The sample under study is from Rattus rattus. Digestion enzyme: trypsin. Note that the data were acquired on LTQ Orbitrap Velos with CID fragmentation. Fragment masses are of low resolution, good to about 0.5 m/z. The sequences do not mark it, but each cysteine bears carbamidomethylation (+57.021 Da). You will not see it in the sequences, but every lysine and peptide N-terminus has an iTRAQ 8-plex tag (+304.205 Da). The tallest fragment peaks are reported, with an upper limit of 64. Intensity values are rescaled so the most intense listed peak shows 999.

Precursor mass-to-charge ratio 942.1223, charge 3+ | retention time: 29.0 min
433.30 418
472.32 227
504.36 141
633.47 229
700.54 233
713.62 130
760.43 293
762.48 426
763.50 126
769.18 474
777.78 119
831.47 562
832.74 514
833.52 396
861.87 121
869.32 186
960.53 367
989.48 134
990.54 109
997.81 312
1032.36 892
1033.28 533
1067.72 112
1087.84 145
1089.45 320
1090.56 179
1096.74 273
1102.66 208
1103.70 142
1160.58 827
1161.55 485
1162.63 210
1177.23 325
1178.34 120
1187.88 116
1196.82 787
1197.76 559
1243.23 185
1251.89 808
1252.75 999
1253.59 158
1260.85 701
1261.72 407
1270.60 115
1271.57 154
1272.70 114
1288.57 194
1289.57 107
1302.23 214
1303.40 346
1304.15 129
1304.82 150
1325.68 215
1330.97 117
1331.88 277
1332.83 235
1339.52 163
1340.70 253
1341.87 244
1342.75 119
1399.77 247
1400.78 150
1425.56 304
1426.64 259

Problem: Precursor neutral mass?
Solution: Applying (m/z − 1.00728) × 3 yields 2823.345 Da.

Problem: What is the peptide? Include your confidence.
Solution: QAEEARLPAEHQAEEACQPAER (confidence 99%)

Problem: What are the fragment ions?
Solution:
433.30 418 b1
472.32 227 y4
504.36 141 b2
633.47 229 b3
700.54 233 b10^2
713.62 130 y12^2
760.43 293 y6
762.48 426 b4
763.50 126 b4 13C
769.18 474 b11^2
777.78 119 y13^2
831.47 562 y7
832.74 514 ?
833.52 396 ?
861.87 121 y15^2
869.32 186 ?
960.53 367 y8
989.48 134 ?
990.54 109 ?
997.81 312 b15^2
1032.36 892 y18^2
1033.28 533 ?
1067.72 112 ?
1087.84 145 ?
1089.45 320 y9
1090.56 179 y9 13C
1096.74 273 y19^2
1102.66 208 b7
1103.70 142 b7 13C
1160.58 827 y10
1161.55 485 y10 13C
1162.63 210 ?
1177.23 325 b18^2
1178.34 120 ?
1187.88 116 ?
1196.82 787 y21^2
1197.76 559 ?
1243.23 185 ?
1251.89 808 ?
1252.75 999 ?
1253.59 158 ?
1260.85 701 ?
1261.72 407 ?
1270.60 115 y11-18 or b9
1271.57 154 y11-17
1272.70 114 y11-17 13C
1288.57 194 y11
1289.57 107 y11 13C
1302.23 214 ?
1303.40 346 ?
1304.15 129 ?
1304.82 150 ?
1325.68 215 b21^2
1330.97 117 ?
1331.88 277 ?
1332.83 235 ?
1339.52 163 ?
1340.70 253 ?
1341.87 244 ?
1342.75 119 ?
1399.77 247 b10
1400.78 150 b10 13C
1425.56 304 y12
1426.64 259 y12 13C

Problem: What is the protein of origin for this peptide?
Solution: Lipopolysaccharide-responsive and beige-like anchor protein (Lrba, A0A0G2JYR4, Rattus norvegicus), residues 1130 to 1151.

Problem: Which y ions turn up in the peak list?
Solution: y4, y6, y7, y8, y9, y10, y11, y12, y13, y15, y18, y19 and y21.